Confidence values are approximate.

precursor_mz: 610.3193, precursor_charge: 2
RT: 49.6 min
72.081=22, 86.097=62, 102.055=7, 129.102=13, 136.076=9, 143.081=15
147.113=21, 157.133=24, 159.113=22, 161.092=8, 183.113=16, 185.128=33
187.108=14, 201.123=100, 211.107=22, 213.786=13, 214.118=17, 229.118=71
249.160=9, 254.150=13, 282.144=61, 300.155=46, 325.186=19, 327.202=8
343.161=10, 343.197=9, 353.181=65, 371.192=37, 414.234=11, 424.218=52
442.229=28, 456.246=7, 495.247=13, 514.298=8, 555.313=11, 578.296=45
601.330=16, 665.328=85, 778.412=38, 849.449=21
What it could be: {"EVAAALSGM(ox)NLK": "firm"}
Formula: C51H90N14O18S; Theoretical neutral mass: 1218.6278 Da; Mass error: -3.1 ppm; Intensity explained: 86%; Backbone bonds with an ion: 7 of 11; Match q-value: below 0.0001; Protein match: Large subunit ribosomal protein L22 (CNAG_06447, J9VZ02); Organism: Cryptococcus neoformans; Order not shown by the fragments: E1-V2, G8-L11
Marked peaks: y1 = 147.11; y5 = 578.30; y6 = 665.33; y7 = 778.41; y8 = 849.45; b2 = 229.12; b3 = 300.16; b4 = 371.19; b5 = 442.23; b6 = 555.31; y1-H2O = 129.10; y5-CH4SO = 514.30; y6-CH4SO = 601.33; b2-H2O = 211.11; b3-H2O = 282.14; b4-H2O = 353.18; b5-H2O = 424.22; a1 = 102.06; a2 = 201.12; a4 = 343.20; a5 = 414.23; int AA = 143.08; int AL-CO = 157.13; int AL = 185.13; int AAA = 214.12; int AAAL = 327.20; V immonium = 72.08; L/I immonium = 86.10

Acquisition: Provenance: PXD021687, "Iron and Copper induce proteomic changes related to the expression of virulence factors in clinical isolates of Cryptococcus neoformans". The analysed material came from Cryptococcus neoformans VNI. Digestion was done with trypsin. Spectra were acquired on Q Exactive HF.